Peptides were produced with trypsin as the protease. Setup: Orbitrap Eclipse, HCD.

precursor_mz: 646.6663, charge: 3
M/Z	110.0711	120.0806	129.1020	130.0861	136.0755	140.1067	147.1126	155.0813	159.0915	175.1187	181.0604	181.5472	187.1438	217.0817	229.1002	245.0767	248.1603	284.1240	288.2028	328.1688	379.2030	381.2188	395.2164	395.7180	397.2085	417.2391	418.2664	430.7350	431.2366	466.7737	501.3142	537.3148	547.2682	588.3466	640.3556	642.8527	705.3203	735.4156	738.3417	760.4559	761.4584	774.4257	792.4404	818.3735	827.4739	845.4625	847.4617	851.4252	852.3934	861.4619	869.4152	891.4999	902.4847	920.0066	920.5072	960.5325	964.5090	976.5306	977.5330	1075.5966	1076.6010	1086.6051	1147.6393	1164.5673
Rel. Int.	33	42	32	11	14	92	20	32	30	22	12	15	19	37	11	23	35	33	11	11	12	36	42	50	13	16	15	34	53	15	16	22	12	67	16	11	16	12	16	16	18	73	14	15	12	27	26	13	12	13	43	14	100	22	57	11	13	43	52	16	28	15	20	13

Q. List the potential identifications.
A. DEGGKAFFK(+56.03)GAWSNVLR
How sure: fairly confident, 90%

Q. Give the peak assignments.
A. [(902.4847, "y8"), (774.4257, "y6"), (588.3466, "y5"), (120.0806, "imm(F)"), (217.0817, "a2"), (159.0915, "imm(W)"), (845.4625, "y7"), (847.4617, "y15 2+"), (245.0767, "b2"), (175.1187, "y1"), (705.3203, "b7"), (501.3142, "y4"), (1086.6051, "y9"), (1164.5673, "b11"), (852.3934, "b8"), (379.2030, "y6-NH3 2+"), (547.2682, "b10 2+"), (288.2028, "y2")]